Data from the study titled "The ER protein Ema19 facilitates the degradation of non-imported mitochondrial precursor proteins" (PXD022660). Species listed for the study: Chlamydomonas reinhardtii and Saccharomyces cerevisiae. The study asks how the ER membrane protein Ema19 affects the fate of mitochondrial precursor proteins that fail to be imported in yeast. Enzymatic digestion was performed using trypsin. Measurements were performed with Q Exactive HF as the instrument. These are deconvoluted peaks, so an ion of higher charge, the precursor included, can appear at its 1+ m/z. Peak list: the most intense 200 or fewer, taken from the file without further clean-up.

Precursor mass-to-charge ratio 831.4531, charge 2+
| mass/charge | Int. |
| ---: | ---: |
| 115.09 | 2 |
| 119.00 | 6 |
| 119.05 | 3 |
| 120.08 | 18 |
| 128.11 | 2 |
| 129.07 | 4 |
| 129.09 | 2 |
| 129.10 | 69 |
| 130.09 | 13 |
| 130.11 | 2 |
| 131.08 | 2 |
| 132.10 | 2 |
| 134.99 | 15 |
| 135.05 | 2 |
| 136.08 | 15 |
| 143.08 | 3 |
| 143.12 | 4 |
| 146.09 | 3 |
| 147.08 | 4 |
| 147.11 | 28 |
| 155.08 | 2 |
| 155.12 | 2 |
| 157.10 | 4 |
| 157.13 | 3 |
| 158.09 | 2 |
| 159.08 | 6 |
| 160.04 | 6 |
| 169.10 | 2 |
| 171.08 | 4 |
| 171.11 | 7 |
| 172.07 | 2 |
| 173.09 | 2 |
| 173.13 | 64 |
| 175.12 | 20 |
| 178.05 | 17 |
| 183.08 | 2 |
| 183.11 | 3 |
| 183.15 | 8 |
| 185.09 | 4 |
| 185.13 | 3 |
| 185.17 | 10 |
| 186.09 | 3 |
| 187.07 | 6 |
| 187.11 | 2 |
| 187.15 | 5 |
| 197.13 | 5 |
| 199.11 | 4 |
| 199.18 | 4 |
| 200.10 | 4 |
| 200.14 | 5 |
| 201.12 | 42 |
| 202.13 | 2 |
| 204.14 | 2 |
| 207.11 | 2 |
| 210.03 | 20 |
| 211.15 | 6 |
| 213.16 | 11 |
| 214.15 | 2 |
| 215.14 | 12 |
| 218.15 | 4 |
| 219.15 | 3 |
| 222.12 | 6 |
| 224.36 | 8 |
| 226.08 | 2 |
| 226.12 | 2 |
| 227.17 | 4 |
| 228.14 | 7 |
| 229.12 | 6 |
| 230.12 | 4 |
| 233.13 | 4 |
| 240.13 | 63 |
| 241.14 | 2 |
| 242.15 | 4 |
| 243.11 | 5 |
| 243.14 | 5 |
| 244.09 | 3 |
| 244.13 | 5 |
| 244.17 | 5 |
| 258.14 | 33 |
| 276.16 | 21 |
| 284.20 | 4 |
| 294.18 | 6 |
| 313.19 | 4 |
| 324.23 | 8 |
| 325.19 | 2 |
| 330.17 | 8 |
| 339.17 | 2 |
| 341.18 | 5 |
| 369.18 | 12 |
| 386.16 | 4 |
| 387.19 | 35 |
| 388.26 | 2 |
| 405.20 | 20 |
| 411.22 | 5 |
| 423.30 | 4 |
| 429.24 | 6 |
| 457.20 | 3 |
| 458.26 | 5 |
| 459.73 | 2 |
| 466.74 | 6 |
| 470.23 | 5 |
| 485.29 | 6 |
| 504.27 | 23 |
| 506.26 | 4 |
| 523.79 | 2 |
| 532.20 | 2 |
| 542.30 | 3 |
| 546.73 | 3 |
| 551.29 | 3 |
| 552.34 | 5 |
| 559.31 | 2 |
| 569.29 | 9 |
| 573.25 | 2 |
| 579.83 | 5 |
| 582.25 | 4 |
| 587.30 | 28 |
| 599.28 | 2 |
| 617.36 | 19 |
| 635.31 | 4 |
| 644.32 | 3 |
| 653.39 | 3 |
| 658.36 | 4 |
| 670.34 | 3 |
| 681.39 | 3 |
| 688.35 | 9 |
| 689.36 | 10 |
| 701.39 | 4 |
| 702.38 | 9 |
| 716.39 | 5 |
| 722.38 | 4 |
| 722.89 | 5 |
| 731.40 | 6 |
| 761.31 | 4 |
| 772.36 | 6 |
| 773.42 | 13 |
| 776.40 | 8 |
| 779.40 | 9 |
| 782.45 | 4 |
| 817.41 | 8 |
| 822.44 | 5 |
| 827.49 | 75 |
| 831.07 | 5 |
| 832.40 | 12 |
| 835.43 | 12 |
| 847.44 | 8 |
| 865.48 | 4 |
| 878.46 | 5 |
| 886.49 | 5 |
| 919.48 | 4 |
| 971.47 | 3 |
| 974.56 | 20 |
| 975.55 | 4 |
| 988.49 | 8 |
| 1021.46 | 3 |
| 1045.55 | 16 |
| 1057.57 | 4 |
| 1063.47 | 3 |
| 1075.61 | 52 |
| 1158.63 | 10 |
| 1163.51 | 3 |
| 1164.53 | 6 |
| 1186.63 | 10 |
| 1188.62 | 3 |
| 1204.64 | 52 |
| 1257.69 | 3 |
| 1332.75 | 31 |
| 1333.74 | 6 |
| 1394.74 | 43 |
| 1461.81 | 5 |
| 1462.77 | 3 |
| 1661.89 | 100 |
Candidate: VWRVKDFNLVEEK
Confidence: near certain
PTMs: none
Calculated monoisotopic mass: 1660.8937 Da
Mass error: -1.2 ppm
Cleavages seen: 7 of 12
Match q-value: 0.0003
Order taken from the database: V1-D6
Explained peaks: imm F (120.08), y_1-H2O (129.10), y_1-NH3 (130.09), y_1-H2O isotope (130.11), y_1 (147.11), y_2-H2O (258.14), y_2 (276.16), y_3-H2O (387.19), y_3 (405.20), y_4 (504.27), b_9^2+ (579.83), y_5 (617.36), y_6 (731.40), y_12-NH3^2+ (773.42), parent-H2O^2+ (822.44), y_7 (878.46), b_8 (1045.55), b_9 (1158.63), b_10 (1257.69), parent (1661.89)